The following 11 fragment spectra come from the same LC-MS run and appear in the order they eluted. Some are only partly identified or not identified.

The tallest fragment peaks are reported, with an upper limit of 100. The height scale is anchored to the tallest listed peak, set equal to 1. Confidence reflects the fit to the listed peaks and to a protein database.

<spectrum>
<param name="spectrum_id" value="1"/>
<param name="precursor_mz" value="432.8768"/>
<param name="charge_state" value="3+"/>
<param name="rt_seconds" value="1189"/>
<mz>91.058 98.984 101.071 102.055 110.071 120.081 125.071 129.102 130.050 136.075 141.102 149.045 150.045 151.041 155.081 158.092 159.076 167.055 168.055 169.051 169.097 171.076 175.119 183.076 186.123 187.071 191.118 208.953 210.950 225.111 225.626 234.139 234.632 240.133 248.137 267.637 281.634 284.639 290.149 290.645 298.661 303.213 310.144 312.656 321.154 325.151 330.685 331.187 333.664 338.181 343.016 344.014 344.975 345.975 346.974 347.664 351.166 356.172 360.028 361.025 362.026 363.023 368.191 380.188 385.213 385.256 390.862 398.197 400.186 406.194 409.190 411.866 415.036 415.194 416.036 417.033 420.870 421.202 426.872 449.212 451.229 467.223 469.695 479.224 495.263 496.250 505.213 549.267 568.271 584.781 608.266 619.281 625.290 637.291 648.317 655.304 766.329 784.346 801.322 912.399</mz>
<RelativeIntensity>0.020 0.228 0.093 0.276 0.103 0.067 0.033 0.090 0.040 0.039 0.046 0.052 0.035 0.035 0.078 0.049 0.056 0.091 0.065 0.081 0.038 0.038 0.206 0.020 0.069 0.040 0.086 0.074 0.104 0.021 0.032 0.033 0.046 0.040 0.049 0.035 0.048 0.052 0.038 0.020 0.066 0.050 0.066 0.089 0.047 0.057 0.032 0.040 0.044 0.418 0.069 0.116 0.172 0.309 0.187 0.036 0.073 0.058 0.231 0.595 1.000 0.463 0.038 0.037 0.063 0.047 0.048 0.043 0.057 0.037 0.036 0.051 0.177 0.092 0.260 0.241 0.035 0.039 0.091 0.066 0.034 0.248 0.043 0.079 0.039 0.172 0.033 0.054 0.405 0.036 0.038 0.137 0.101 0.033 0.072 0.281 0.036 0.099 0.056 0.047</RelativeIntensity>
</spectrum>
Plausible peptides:
  QAK[Carbamidomethyl]QESTEYR (fairly confident)
Mass error: -1.6 ppm
Protein: Vimentin (VIM, P08670)
Position in protein: 311-320
Fragment assignments:
m/z 101.07: a1
m/z 102.06: Imm-E
m/z 136.08: Imm-Y
m/z 158.09: y1-NH3
m/z 175.12: y1
m/z 183.08: b2-NH3
m/z 225.11: y3-H2O++
m/z 248.14: b4-H2O++
m/z 284.64: y4++
m/z 312.66: b5-H2O++
m/z 321.15: y2-NH3
m/z 338.18: y2
m/z 356.17: b6-H2O++
m/z 368.19: b3-NH3
m/z 426.87: precursor-H2O+++
m/z 449.21: y3-H2O
m/z 467.22: y3
m/z 495.26: b4-H2O
m/z 496.25: b4-NH3
m/z 549.27: y8++
m/z 568.27: y4
m/z 584.78: y9++
m/z 625.29: b5-NH3
m/z 637.29: y5-H2O
m/z 655.30: y5
m/z 766.33: y6-H2O
m/z 784.35: y6
m/z 912.40: y7

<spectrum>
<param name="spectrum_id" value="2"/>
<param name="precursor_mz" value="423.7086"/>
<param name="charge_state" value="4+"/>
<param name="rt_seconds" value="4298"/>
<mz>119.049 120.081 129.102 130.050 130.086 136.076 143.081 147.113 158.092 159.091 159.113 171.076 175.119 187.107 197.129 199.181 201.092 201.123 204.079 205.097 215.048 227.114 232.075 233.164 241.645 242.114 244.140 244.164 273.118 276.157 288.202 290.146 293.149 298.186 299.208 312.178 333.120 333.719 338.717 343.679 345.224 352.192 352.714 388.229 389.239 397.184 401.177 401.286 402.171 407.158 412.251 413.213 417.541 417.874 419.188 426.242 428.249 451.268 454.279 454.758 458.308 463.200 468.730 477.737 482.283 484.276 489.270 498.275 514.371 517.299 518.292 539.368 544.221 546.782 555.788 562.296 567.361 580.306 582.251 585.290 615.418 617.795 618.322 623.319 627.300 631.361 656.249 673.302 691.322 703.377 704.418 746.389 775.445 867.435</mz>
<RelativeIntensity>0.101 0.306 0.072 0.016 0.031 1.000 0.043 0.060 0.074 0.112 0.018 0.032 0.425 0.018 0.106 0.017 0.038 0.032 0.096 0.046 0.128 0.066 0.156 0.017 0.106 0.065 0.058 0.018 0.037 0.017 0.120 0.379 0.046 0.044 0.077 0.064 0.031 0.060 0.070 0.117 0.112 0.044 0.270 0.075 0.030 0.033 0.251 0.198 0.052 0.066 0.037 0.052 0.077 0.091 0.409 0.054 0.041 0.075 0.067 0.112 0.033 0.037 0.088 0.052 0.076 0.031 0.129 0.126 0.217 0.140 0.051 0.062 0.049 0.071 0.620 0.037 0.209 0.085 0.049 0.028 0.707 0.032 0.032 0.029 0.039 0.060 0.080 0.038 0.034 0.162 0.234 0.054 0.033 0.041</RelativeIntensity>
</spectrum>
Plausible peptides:
  SRPIIHFGSDYEDR (confident)
Mass error: -0.6 ppm
Protein: Major prion protein (PRNP, P04156)
Position in protein: 135-148
Fragment assignments:
m/z 120.08: Imm-F
m/z 136.08: Imm-Y
m/z 158.09: y1-NH3
m/z 175.12: y1
m/z 201.09: y3-H2O++
m/z 205.10: internal FG
m/z 227.11: b2-NH3
m/z 244.14: b2
m/z 273.12: y2-NH3
m/z 290.15: y2
m/z 352.71: b6++
m/z 401.18: y3-H2O
m/z 407.16: internal FGSD
m/z 419.19: y3
m/z 454.28: b4
m/z 454.76: b8++
m/z 489.27: b9-H2O++
m/z 498.28: b9++
m/z 539.37: a5
m/z 546.78: b10-H2O++
m/z 555.79: b10++
m/z 567.36: b5
m/z 582.25: y4
m/z 704.42: b6

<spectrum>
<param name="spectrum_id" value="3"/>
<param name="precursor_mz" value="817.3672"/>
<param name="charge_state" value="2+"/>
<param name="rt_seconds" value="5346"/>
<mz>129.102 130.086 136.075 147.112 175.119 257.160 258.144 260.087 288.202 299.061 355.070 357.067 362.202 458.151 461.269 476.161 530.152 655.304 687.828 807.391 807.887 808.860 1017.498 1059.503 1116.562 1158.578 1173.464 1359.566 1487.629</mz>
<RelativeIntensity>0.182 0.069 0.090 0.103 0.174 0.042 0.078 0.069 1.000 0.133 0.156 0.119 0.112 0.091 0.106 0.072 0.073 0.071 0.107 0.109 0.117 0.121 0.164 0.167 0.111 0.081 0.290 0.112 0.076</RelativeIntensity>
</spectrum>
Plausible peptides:
  SGDSEVYQLGDVSQK and a sodium ion in place of a proton (+21.982 Da), position not fixed by the fragments (fairly confident)
Protein: Single-stranded DNA-binding protein, mitochondrial (SSBP1, Q04837)
Position in protein: 67-81
Fragment assignments:
m/z 129.10: y1-H2O
m/z 130.09: y1-NH3
m/z 136.08: Imm-Y
m/z 147.11: y1
m/z 257.16: y2-H2O
m/z 258.14: y2-NH3
m/z 260.09: b3
m/z 362.20: y3
m/z 458.15: b5-H2O
m/z 461.27: y4
m/z 476.16: b5
m/z 655.30: y6
m/z 687.83: y12++
m/z 808.86: precursor-NH3++
m/z 1059.50: y9
m/z 1158.58: y10
m/z 1173.46: b11
m/z 1359.57: b13
m/z 1487.63: b14

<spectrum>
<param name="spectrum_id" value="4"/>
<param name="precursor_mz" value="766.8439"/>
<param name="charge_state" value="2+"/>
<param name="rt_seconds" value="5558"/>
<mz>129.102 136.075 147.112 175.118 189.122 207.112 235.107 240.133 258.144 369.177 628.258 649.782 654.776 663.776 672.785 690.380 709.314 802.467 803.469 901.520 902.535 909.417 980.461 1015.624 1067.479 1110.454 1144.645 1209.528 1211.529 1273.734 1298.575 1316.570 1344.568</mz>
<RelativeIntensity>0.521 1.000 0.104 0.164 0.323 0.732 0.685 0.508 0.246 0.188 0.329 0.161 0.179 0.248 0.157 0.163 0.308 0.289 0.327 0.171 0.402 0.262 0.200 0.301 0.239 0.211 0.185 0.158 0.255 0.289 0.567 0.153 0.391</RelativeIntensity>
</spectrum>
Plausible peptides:
  YASGSSASLGGPESAVA and a sodium ion in place of a proton (+21.982 Da), position not fixed by the fragments (tentative)
Fragment assignments:
m/z 136.08: Imm-Y
m/z 189.12: y2
m/z 207.11: a2
m/z 235.11: b2
m/z 240.13: internal SLG-H2O
m/z 258.14: internal SLG
m/z 709.31: y8
m/z 909.42: y10
m/z 980.46: y11
m/z 1067.48: y12
m/z 1211.53: y14
m/z 1298.58: y15
m/z 1316.57: a15
m/z 1344.57: b15

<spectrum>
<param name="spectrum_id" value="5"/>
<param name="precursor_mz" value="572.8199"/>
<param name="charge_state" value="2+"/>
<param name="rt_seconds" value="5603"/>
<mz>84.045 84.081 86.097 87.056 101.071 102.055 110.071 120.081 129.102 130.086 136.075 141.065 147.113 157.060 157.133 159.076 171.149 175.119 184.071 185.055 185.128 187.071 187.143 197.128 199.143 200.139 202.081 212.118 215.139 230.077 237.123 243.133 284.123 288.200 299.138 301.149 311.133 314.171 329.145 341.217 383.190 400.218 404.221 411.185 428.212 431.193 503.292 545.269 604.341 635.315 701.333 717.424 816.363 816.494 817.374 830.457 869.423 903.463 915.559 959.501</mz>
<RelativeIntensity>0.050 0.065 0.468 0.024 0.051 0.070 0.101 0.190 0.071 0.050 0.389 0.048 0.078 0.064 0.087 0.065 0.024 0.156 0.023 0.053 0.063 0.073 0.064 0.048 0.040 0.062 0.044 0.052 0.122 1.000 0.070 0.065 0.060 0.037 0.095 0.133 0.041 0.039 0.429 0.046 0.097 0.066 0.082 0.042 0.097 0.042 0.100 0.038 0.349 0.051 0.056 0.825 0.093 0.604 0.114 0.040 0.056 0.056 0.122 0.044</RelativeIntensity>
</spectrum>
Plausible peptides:
  NN[Deamidated]VVITVTQR (leaning)
  N[Deamidated]NVVITVTQR (doubtful)
Localization is not certain.
Protein: CD109 antigen (CD109, Q6YHK3)
Position in protein: 387-396
Fragment assignments, taking the likeliest candidate:
m/z 84.05: Imm-Q-NH3
m/z 86.10: Imm-L/I
m/z 87.06: a1
m/z 101.07: Imm-Q
m/z 171.15: internal VV-CO
m/z 175.12: y1
m/z 187.14: internal IT-CO
m/z 197.13: internal IT-H2O
m/z 199.14: internal VV
m/z 202.08: a2
m/z 215.14: internal IT
m/z 230.08: b2
m/z 301.15: a3
m/z 311.13: b3-H2O
m/z 314.17: internal N[Deamidated]VV
m/z 329.15: b3
m/z 400.22: a4
m/z 404.22: y3
m/z 411.19: b4-NH3
m/z 428.21: b4
m/z 503.29: y4
m/z 604.34: y5
m/z 717.42: y6
m/z 816.49: y7
m/z 915.56: y8

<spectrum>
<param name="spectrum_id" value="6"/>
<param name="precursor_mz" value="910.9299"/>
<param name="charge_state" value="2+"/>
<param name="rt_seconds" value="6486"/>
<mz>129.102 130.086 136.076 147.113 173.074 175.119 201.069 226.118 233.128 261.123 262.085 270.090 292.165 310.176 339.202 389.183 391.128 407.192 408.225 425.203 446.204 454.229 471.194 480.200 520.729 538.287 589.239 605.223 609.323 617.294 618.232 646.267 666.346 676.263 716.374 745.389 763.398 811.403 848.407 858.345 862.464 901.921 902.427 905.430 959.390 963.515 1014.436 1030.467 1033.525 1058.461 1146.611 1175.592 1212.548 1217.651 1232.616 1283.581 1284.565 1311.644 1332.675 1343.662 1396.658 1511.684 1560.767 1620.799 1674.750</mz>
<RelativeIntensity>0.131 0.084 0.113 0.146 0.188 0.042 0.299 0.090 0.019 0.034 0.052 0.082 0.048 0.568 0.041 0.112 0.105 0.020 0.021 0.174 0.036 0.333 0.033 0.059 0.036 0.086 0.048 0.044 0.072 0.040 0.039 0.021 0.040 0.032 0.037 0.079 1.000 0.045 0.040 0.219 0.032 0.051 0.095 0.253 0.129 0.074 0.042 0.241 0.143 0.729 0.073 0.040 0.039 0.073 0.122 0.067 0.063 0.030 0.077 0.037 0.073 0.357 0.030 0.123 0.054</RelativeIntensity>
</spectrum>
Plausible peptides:
  [Formyl]-MAPYQGPDAVPGALDYK (fairly confident)
Mass error: +0.1 ppm
Protein: Alpha-actinin-4 (ACTN4, O43707)
Position in protein: 883-899
Fragment assignments:
m/z 129.10: y1-H2O
m/z 130.09: y1-NH3
m/z 136.08: Imm-Y
m/z 147.11: y1
m/z 226.12: internal PGA
m/z 233.13: internal PY-CO
m/z 261.12: internal PY
m/z 292.17: y2-H2O
m/z 310.18: y2
m/z 339.20: internal PGAL
m/z 389.18: internal PYQ
m/z 407.19: y3-H2O
m/z 425.20: y3
m/z 446.20: internal PYQG
m/z 454.23: internal PGALD
m/z 538.29: y4
m/z 609.32: y5
m/z 617.29: internal PGALDY
m/z 666.35: y6
m/z 745.39: y7-H2O
m/z 763.40: y7
m/z 862.46: y8
m/z 901.92: precursor-H2O++
m/z 902.43: precursor-H2O++ iso1
m/z 959.39: b9
m/z 1030.47: a10
m/z 1058.46: b10
m/z 1283.58: b13
m/z 1396.66: b14
m/z 1511.68: b15
m/z 1674.75: b16

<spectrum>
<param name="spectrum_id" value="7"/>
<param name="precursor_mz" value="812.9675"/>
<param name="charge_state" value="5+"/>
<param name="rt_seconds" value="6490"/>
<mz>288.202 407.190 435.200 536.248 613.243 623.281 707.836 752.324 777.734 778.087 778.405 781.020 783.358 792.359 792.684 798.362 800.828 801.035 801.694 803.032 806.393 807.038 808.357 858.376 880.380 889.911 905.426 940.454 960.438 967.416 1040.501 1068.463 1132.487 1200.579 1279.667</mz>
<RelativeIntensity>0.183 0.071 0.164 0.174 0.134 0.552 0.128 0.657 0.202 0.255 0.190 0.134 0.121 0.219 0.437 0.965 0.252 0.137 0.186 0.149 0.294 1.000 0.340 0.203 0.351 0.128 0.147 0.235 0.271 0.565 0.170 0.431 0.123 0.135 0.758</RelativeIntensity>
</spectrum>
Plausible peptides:
  YTAAPHPLLSLDPHFSHDGTSSGDSSSGGLTSQESTMER with an M+1 precursor (fairly confident)
Protein: Signal-induced proliferation-associated 1-like protein 3 (SIPA1L3, O60292)
Position in protein: 1179-1217
Fragment assignments:
m/z 407.19: b4
m/z 435.20: y3
m/z 536.25: y4
m/z 623.28: y5
m/z 752.32: y6
m/z 880.38: y7
m/z 960.44: b29+++
m/z 967.42: y8
m/z 1068.46: y9
m/z 1279.67: b12

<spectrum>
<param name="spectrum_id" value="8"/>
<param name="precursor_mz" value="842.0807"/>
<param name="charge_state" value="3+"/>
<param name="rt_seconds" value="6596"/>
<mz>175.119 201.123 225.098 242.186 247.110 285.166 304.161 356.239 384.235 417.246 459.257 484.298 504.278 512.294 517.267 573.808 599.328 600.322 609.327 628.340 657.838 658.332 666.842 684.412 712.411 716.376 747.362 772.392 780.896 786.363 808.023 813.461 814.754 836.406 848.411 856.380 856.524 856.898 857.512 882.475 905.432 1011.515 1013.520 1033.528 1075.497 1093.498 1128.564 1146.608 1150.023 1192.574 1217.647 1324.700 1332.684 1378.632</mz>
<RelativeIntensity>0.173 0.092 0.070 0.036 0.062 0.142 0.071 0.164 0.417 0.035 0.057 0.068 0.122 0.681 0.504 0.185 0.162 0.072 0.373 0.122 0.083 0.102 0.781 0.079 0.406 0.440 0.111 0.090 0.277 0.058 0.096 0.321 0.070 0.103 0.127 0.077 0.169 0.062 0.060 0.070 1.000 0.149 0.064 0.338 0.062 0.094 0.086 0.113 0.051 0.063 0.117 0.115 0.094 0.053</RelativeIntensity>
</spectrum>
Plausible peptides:
  RQVQSLTC[Trioxidation]EVDALKGTNESLER (fairly confident)
Mass error: -1.3 ppm
Protein: Vimentin (VIM, P08670)
Position in protein: 321-342
Fragment assignments:
m/z 175.12: y1
m/z 201.12: internal SL
m/z 242.19: internal LK
m/z 285.17: b2
m/z 304.16: y2
m/z 356.24: a3
m/z 384.24: b3
m/z 417.25: y3
m/z 484.30: a4
m/z 504.28: y4
m/z 512.29: b4
m/z 517.27: y9++
m/z 573.81: y10++
m/z 599.33: b5
m/z 600.32: y11-H2O++
m/z 609.33: y11++
m/z 657.84: y12-H2O++
m/z 658.33: y12-NH3++
m/z 666.84: y12++
m/z 684.41: a6
m/z 712.41: b6
m/z 716.38: y13++
m/z 747.36: y6
m/z 772.39: y14-NH3++
m/z 780.90: y14++
m/z 813.46: b7
m/z 836.41: precursor-NH3+++
m/z 848.41: y7
m/z 905.43: y8
m/z 1033.53: y9
m/z 1093.50: b9
m/z 1146.61: y10
m/z 1192.57: b10
m/z 1217.65: y11
m/z 1332.68: y12
m/z 1378.63: b12

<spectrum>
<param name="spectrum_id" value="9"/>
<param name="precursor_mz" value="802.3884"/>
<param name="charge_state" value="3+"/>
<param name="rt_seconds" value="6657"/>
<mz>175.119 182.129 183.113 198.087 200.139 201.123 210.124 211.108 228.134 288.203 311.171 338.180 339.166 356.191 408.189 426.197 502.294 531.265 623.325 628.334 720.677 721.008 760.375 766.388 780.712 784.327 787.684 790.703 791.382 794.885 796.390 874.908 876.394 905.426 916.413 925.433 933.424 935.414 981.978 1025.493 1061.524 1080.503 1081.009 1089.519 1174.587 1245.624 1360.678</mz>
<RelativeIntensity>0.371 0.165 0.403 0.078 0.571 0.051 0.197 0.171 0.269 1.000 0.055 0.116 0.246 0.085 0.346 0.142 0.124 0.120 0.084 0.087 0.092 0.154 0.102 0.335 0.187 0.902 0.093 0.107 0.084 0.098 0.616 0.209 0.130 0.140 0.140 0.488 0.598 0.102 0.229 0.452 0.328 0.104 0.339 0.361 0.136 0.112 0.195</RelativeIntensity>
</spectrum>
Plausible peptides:
  QVQSLTC[Carbamidomethyl]EVDALKGTNES[Formyl]LER (leaning)
  QVQSLTC[Carbamidomethyl]EVDALKGT[Formyl]NESLER (doubtful)
Localization is not certain.
Protein: Vimentin (VIM, P08670)
Position in protein: 322-342
Fragment assignments, taking the likeliest candidate:
m/z 175.12: y1
m/z 183.11: internal SL-H2O
m/z 200.14: a2
m/z 201.12: internal SL
m/z 210.12: b2-H2O
m/z 211.11: b2-NH3
m/z 228.13: b2
m/z 338.18: b3-H2O
m/z 339.17: b3-NH3
m/z 356.19: b3
m/z 426.20: b4-NH3
m/z 531.27: y9++
m/z 623.33: y11++
m/z 794.89: y14++
m/z 796.39: precursor-H2O+++
m/z 874.91: y15++
m/z 876.39: y7
m/z 916.41: y8-NH3
m/z 925.43: y16++
m/z 933.42: y8
m/z 981.98: y17++
m/z 1025.49: y18++
m/z 1061.52: y9
m/z 1080.50: y19-H2O++
m/z 1081.01: y19-NH3++
m/z 1089.52: y19++
m/z 1360.68: y12

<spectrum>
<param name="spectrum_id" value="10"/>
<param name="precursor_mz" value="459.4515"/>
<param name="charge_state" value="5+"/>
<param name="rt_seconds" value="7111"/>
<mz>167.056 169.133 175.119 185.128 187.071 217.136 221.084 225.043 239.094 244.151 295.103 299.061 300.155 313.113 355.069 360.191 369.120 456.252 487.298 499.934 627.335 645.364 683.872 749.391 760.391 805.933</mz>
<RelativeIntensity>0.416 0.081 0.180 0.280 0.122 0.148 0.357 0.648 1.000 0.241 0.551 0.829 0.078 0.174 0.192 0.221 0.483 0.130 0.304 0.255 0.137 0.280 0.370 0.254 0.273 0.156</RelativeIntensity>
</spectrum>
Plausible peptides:
  ALLADAQLMLDHLKN[Deamidated]SAPSKR (fairly confident)
Mass error: -2.1 ppm
Protein: Unconventional myosin-XVIIIa (MYO18A, Q92614)
Position in protein: 1663-1683
Fragment assignments:
m/z 175.12: y1
m/z 185.13: b2
m/z 244.15: y4++
m/z 300.16: internal LAD
m/z 456.25: y12+++
m/z 487.30: y4
m/z 499.93: y13+++
m/z 627.34: y11++
m/z 645.36: y6
m/z 683.87: y12++
m/z 749.39: y13++
m/z 760.39: y7
m/z 805.93: y14++

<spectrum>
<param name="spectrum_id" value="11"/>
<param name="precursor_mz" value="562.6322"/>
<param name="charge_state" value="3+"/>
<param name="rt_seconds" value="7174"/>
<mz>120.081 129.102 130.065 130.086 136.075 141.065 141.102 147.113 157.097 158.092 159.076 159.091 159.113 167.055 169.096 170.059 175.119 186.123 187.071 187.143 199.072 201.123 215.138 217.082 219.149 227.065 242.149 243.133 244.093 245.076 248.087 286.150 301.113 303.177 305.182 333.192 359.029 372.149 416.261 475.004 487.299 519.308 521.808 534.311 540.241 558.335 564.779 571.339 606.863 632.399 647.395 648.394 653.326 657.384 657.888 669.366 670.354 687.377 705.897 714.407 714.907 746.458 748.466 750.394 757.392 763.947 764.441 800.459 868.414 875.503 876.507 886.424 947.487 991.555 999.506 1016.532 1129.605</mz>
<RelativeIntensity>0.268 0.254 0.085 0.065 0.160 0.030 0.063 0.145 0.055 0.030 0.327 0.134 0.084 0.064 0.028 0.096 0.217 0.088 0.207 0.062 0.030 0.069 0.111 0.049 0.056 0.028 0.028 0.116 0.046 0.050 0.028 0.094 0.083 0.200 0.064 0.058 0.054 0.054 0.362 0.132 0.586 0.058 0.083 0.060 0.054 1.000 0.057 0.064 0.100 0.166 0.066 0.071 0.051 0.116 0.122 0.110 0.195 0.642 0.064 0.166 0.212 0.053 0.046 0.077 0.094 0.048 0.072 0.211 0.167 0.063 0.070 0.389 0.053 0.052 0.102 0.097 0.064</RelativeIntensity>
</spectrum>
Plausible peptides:
  DANAK[Carbamidomethyl]LSELEAALQR (leaning)
Fragment assignments:
m/z 158.09: y1-NH3
m/z 159.08: a2
m/z 175.12: y1
m/z 187.07: b2
m/z 199.07: internal SE-H2O
m/z 201.12: internal LS
m/z 215.14: internal EL-CO
m/z 217.08: internal SE
m/z 242.15: internal LQ
m/z 243.13: internal EL
m/z 286.15: y2-NH3
m/z 301.11: b3
m/z 303.18: y2
m/z 372.15: b4
m/z 416.26: y3
m/z 487.30: y4
m/z 540.24: b5-NH3
m/z 558.34: y5
m/z 564.78: b10++
m/z 653.33: b6-NH3
m/z 669.37: y6-H2O
m/z 670.35: b6
m/z 687.38: y6
m/z 800.46: y7
m/z 868.41: b8-H2O
m/z 886.42: b8
m/z 999.51: b9
m/z 1016.53: y9

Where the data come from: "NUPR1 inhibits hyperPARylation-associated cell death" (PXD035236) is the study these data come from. The sample analysed here came from Homo sapiens. Recorded for this sample: strain: MiaPaCa-2; material: cell lysate immunoprecipitate; genotype: Flag-NUPR1 overexpression; treatment: glucose starvation; time: 24 h; extract: anti-Flag immunoprecipitation. Cleaved with trypsin. Instrument and fragmentation method: Q Exactive Plus, HCD.